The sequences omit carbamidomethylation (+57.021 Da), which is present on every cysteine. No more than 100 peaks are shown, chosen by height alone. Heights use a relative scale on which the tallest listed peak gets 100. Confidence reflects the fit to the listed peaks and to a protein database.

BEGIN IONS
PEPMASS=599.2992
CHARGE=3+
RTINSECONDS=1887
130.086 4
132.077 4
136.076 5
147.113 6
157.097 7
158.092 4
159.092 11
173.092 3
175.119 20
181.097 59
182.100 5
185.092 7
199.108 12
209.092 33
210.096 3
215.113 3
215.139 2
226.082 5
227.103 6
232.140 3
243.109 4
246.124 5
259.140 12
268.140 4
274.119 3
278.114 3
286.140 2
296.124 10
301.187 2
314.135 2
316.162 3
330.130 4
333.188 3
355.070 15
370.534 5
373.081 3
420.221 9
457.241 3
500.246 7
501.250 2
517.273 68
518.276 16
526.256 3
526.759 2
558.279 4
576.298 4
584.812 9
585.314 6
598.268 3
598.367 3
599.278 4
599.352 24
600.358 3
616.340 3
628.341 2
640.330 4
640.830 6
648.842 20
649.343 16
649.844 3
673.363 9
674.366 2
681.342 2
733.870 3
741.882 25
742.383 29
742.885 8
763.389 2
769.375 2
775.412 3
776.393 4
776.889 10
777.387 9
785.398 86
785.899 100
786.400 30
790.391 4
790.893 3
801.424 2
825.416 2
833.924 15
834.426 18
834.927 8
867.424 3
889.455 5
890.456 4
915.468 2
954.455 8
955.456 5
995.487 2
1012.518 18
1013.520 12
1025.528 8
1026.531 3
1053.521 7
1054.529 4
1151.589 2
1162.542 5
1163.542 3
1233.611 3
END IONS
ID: (ac)-SPSWQRPNQGVPSTGR
Confidence in the match: high, 99%
Modifications: acetylation on the N-terminus; Monoisotopic mass: 1794.8761 Da; Intensity explained: 75%; Backbone bonds with an ion: 15 of 15; Protein match: PDZ and LIM domain protein 5 (PDLIM5, Q96HC4); Protein positions: 360-375; Observed mass: 1794.876 Da
Identified fragments:
y1: 175.12
y2: 232.14
y3: 333.19
y4: 420.22
y5: 517.27
y5 2+: 259.14
y6: 616.34
y7: 673.36
y8: 801.42
y9: 915.47
y10: 1012.52
y11 2+: 584.81
y12 2+: 648.84
y13 2+: 741.88
y14 2+: 785.40
y15 2+: 833.92
b2: 227.10
b3: 314.14
y1-NH3: 158.09
y2-NH3: 215.11
y3-NH3: 316.16
y5-NH3: 500.25
y11-NH3: 1151.59
y11-NH3 2+: 576.30
y12-NH3 2+: 640.33
y14-H2O 2+: 776.39
y14-NH3 2+: 776.89
y15-NH3 2+: 825.42
b2-H2O: 209.09
b3-H2O: 296.12
b10-H2O: 1162.54
a2: 199.11
a3: 286.14
int. GV: 157.10
int. PS: 185.09
int. NQ: 243.11
int. SW-CO: 246.12
int. SW: 274.12
int. SWQR: 558.28
immonium W: 159.09
b2-H2O isotope: 210.10
y5-NH3 isotope: 501.25
y5 isotope: 518.28
y11 2+ isotope: 585.31
y12-NH3 2+ isotope: 640.83
y12 2+ isotope: 649.34
y12 2+ 2nd isotope: 649.84
y7 isotope: 674.37
y13 2+ isotope: 742.38
y13 2+ 2nd isotope: 742.89
y14-NH3 2+ isotope: 777.39
y14 2+ isotope: 785.90
y14 2+ 2nd isotope: 786.40
y15 2+ isotope: 834.43
y15 2+ 2nd isotope: 834.93
y10 isotope: 1013.52
b10-H2O isotope: 1163.54

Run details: Source species: Homo sapiens. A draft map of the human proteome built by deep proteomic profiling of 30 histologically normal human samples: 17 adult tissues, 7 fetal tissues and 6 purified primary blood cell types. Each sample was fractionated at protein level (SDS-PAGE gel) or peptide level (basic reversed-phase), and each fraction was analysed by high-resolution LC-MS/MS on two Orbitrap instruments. Experimental condition: clinical group: histologically normal; time: fetal; material: heart; extract: SDS-PAGE gel protein fractionation; method: gel fractionation, LTQ Orbitrap Velos; fraction: 12. enzyme=trypsin. Tandem mass spectra were obtained by HCD.